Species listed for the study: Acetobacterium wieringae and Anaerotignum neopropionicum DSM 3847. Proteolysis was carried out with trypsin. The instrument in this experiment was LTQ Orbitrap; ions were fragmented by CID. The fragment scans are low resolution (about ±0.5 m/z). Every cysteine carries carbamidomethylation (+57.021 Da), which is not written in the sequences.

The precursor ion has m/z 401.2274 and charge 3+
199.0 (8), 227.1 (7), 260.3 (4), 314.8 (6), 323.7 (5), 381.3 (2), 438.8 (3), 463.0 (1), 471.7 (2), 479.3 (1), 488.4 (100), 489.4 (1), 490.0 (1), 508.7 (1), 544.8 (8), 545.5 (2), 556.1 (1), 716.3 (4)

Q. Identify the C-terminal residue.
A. Lysine, K.

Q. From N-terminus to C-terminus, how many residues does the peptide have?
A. The peptide is 10 residues long.

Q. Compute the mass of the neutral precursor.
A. Multiplying (m/z − 1.00728) by 3 gives a neutral mass of 1200.660 Da.

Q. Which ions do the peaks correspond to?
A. 260.3 is y2 +IK; 323.7 is y5++ +EKE; 381.3 is y6++ +D; 438.8 is y7++ +D; 488.4 is y8++ +V; 544.8 is y9++ +I; 227.1 is b2 +LI; 556.1 is b5 +VDD; 314.8 is y5-H2O++; 199.0 is a2

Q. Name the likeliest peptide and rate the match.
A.
  LIVDDEKEIK 99%

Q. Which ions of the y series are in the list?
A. y2, y5, y6, y7, y8 and y9.

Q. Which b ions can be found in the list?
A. b2 and b5.

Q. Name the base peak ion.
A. That peak, m/z 488.4, is y8++: the last 8 residues (VDDEKEIK), charge 2+.